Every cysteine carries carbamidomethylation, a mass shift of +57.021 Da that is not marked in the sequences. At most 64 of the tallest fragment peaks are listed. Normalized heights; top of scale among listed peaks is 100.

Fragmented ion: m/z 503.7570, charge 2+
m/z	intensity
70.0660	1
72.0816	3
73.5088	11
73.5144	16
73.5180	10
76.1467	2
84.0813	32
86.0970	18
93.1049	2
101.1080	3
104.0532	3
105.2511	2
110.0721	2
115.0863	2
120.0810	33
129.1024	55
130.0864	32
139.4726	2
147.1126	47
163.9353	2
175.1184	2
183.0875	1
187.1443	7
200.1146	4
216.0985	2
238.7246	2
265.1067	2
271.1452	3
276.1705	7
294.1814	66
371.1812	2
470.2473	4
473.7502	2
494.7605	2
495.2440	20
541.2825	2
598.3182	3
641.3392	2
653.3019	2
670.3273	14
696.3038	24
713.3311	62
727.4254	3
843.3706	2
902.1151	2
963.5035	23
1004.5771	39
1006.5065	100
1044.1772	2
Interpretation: [Carbamyl]-RGNVAGDFK
Conf.: leaning
Peak identities:
V immonium 72.0816
K-NH3 immonium 84.0813
K immonium 101.1080
F immonium 120.0810
y1-H2O 129.1024
y1-NH3 130.0864
y1 147.1126
b1 200.1146
b5^2 271.1452
y2-H2O 276.1705
y2 294.1814
b3 371.1812
b4 470.2473
p-NH3^2 495.2440
b5 541.2825
b7-NH3 696.3038
b7 713.3311
b8-NH3 843.3706
p 1006.5065

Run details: This one is from Nematostella vectensis. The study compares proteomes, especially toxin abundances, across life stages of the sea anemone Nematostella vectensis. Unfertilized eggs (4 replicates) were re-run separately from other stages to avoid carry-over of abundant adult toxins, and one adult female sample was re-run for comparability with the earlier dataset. The proteins underwent trypsin digestion. For these measurements the instrument was Q Exactive. These are deconvoluted peaks, so an ion of higher charge, the precursor included, can appear at its 1+ m/z.